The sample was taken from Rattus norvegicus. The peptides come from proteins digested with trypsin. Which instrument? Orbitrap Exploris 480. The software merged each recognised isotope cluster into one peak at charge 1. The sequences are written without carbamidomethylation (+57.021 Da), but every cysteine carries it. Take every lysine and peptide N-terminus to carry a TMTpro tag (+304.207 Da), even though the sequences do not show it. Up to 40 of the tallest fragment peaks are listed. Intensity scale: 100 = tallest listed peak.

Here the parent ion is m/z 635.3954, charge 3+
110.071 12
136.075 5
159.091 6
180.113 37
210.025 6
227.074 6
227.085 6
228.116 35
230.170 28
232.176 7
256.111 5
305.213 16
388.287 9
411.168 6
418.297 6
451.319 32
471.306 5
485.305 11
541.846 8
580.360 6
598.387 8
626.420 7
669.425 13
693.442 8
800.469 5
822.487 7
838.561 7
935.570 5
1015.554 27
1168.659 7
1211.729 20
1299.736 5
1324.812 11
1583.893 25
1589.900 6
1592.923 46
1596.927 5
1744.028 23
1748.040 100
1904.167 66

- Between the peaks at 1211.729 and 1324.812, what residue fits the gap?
  Spacing 113.083 -> leucine or isoleucine (L/I), residue mass 113.084.

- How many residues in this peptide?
  A total of 8 residues.

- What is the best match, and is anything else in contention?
  * KTMLELEK (0.99)

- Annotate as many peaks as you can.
  305.21 -> intact tag, 451.32 -> y(1), 485.31 -> b(3)++, 541.85 -> b(4)++, 580.36 -> y(2), 693.44 -> y(3), 822.49 -> y(4), 838.56 -> b(2), 935.57 -> y(5), 1211.73 -> b(5), 1324.81 -> b(6), 1904.17 -> p

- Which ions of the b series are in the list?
  b2, b3, b4, b5 and b6.